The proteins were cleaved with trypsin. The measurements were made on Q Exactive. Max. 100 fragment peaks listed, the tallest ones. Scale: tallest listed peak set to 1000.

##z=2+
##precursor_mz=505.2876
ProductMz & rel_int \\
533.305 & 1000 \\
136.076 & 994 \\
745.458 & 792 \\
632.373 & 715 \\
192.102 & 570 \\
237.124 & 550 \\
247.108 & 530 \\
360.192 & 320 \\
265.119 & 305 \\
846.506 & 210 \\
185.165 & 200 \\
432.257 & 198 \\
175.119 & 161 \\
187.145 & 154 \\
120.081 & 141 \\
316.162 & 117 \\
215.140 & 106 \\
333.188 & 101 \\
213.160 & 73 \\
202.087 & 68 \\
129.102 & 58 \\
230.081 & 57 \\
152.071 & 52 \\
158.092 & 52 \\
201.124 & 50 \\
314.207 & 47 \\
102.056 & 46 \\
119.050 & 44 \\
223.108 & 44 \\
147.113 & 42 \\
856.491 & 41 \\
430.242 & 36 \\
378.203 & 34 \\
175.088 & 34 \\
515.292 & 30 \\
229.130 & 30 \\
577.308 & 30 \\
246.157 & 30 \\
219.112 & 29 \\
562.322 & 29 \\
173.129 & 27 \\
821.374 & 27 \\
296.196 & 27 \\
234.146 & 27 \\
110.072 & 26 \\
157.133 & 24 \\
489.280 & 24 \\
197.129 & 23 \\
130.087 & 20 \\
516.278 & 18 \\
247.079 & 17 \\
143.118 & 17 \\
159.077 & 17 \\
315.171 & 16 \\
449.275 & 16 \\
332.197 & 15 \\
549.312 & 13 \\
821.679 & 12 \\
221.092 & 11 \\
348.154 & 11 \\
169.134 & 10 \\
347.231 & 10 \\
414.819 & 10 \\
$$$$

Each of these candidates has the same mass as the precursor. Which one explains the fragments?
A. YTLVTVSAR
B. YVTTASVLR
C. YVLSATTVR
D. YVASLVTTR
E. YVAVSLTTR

A = YTLVTVSAR. For the b and y ions, the match counts are 10 for A, 2 for B, 2 for C, 2 for D and 2 for E.

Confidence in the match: firm, 99%
Annotated peaks: 136.076: Imm-Y, 158.092: y1-NH3, 159.077: int(SA), 173.129: int(VT-CO), 175.119: y1, 185.165: int(LV-CO), 187.145: int(TL-CO), 197.129: int(TL-H2O), 201.124: int(VT), 213.160: int(LV), 215.140: int(TL), 229.130: y2-NH3, 237.124: a2, 246.157: y2, 247.108: b2-H2O, 265.119: b2, 296.196: int(TLV-H2O), 314.207: int(TLV), 316.162: y3-NH3, 333.188: y3, 360.192: b3-H2O, 378.203: b3, 432.257: y4, 515.292: y5-H2O, 516.278: y5-NH3, 533.305: y5, 632.373: y6, 745.458: y7, 846.506: y8